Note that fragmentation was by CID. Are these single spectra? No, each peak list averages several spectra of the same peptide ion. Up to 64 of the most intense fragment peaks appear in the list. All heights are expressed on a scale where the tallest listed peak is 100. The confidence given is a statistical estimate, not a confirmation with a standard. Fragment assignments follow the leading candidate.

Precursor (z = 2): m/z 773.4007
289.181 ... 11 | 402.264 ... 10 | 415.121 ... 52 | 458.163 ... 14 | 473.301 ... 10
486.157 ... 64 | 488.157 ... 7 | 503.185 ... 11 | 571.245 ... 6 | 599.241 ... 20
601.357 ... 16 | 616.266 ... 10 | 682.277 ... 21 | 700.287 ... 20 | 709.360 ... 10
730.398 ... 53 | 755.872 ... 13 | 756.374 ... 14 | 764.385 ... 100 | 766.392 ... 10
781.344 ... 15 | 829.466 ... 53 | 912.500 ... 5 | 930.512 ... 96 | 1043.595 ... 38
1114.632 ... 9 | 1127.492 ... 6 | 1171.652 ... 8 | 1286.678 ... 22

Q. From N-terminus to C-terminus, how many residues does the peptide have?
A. It has 15 residues.

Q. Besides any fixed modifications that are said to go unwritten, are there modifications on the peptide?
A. Yes. To report: deamidation on N3.

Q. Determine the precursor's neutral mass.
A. 1544.787 Da, obtained as 2 × (m/z − 1.00728).

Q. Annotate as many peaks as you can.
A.
mz,ion
764.385,p-H2O^2
930.512,y9
486.157,b5-NH3
829.466,y8
730.398,y7
415.121,b4-NH3
1043.595,y10
1286.678,y13
599.241,b6-NH3
700.287,b7-NH3
601.357,y6
503.185,b5
289.181,y3
473.301,y5
616.266,b6
709.360,y14^2
402.264,y4
1114.632,y11
1171.652,y12
1127.492,b11-NH3
912.500,y9-H2O

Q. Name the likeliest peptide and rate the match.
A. QMN(+0.98)GALTVEQALAAK 99%